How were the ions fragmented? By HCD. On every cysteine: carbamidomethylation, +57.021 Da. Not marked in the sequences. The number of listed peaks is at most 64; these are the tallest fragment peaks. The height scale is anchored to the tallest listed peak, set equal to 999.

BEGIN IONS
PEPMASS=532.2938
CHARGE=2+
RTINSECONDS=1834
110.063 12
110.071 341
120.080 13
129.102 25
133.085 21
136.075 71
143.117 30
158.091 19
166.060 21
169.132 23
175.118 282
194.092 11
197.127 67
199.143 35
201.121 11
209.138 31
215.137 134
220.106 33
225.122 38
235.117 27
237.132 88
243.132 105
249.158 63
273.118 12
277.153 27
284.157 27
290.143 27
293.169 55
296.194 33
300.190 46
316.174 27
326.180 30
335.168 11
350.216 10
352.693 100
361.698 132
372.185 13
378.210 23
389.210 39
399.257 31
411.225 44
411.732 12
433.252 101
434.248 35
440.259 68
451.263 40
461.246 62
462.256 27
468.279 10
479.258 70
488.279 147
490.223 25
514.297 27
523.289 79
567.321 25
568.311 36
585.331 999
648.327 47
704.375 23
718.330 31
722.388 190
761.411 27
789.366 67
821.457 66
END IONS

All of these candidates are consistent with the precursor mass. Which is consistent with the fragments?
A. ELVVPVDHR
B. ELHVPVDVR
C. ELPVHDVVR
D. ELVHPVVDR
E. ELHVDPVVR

D, namely ELVHPVVDR.

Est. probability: 99%
Fragment assignments: 110.071 = immonium H, 158.091 = y1-NH3, 169.132 = int PV-CO, 175.118 = y1, 197.127 = int PV, 199.143 = int VV, 209.138 = int VH-CO, 215.137 = a2, 225.122 = b2-H2O, 235.117 = int HP, 237.132 = int VH, 243.132 = b2, 273.118 = y2-NH3, 290.143 = y2, 293.169 = y5++, 296.194 = int PVV, 350.216 = int LVH, 352.693 = y6-H2O++, 361.698 = y6++, 372.185 = y3-NH3, 389.210 = y3, 433.252 = int VHPV, 451.263 = a4, 461.246 = b4-H2O, 479.258 = b4, 488.279 = y4, 523.289 = p-H2O++, 567.321 = y5-H2O, 585.331 = y5, 704.375 = y6-H2O, 722.388 = y6, 821.457 = y7